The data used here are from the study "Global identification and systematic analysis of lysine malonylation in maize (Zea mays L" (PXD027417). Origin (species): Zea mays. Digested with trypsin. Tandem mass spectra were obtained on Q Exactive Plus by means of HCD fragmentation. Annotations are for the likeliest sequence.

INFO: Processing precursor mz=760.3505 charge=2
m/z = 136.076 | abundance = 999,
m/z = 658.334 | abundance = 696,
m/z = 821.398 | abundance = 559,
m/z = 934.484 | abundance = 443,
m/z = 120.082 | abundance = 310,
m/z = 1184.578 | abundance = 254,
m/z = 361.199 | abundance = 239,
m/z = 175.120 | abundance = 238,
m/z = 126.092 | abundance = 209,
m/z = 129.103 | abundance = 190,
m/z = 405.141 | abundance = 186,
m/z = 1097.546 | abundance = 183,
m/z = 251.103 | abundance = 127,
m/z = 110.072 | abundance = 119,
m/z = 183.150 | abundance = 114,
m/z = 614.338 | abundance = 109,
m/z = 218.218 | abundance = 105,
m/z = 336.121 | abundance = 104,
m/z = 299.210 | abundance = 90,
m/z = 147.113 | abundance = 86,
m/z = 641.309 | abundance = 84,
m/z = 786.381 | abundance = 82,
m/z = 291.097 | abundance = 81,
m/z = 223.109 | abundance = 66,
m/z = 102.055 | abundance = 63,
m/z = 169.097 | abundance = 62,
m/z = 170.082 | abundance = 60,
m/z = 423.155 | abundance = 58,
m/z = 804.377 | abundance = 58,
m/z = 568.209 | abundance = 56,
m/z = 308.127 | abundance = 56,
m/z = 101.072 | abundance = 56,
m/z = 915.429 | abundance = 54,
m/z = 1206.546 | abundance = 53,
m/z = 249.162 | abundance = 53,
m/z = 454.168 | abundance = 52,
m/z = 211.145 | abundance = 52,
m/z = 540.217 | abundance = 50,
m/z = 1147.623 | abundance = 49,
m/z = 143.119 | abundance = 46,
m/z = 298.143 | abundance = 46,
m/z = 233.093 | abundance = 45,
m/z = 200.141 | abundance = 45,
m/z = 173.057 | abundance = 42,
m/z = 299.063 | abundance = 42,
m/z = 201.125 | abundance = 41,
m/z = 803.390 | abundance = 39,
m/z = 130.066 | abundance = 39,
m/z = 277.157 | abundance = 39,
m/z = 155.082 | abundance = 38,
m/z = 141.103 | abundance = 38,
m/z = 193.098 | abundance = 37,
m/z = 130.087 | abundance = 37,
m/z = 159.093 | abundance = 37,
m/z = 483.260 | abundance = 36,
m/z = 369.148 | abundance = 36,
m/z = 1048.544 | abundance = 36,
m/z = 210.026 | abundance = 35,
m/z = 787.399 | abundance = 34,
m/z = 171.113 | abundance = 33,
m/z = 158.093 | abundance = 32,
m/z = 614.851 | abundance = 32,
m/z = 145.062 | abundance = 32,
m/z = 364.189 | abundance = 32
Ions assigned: 175.120 (y1 +R) | 361.199 (y2 +W) | 658.334 (y5 +PAE) | 821.398 (y6 +Y) | 934.484 (y7 +L) | 1097.546 (y8 +Y) | 1184.578 (y9 +S) | 173.057 (b2 +DG) | 336.121 (b3 +Y) | 423.155 (b4 +S) | 158.093 (y1-NH3) | 641.309 (y5-NH3) | 803.390 (y6-H2O) | 804.377 (y6-NH3) | 405.141 (b4-H2O) | 568.209 (b5-H2O) | 145.062 (a2) | 308.127 (a3) | 141.103 (int PA-CO) | 169.097 (int PA) | 223.109 (int YS-CO) | 233.093 (int YS-H2O) | 249.162 (int YL-CO) | 251.103 (int YS) | 277.157 (int YL) | 298.143 (int PAE) | 364.189 (int SYL) | 102.055 (immonium E) | 136.076 (immonium Y) | 159.093 (immonium W)
Putative IDs:
* DGYSYLYPAEWR, high
Mods: none | Chemical formula: C72H94N16O21 | Theoretical neutral mass: 1518.6779 Da | Precursor mass error: +5.6 ppm | Intensity explained: 67% | Bonds covered: 8 of 11 | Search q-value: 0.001